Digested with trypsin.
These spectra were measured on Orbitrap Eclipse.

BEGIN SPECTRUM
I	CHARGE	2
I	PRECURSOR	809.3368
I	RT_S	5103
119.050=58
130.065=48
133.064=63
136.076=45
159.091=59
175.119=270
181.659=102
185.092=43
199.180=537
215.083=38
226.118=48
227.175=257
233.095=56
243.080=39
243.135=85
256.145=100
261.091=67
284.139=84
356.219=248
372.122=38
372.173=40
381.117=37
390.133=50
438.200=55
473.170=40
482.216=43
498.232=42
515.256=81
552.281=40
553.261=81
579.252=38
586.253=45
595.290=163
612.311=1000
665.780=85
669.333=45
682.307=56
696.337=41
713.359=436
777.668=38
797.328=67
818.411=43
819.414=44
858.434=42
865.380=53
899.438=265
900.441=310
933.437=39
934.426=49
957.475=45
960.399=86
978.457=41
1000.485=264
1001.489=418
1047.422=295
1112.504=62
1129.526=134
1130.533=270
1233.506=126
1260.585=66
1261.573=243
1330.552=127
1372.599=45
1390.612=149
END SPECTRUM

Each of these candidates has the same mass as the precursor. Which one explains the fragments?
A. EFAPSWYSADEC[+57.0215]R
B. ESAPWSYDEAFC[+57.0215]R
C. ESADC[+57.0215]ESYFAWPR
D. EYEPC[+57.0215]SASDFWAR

Select B (ESAPWSYDEAFC[+57.0215]R). Counting the matched b and y ions gives 1 for A, 10 for B, 3 for C and 1 for D.

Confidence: 0.99
Peak identities: 175.119 -> y1 | 482.216 -> y3 | 553.261 -> y4 | 682.307 -> y5 | 797.328 -> y6 | 960.399 -> y7 | 1047.422 -> y8 | 1233.506 -> y9 | 1330.552 -> y10 | 665.780 -> y10++ | 136.076 -> Imm-Y | 159.091 -> Imm-W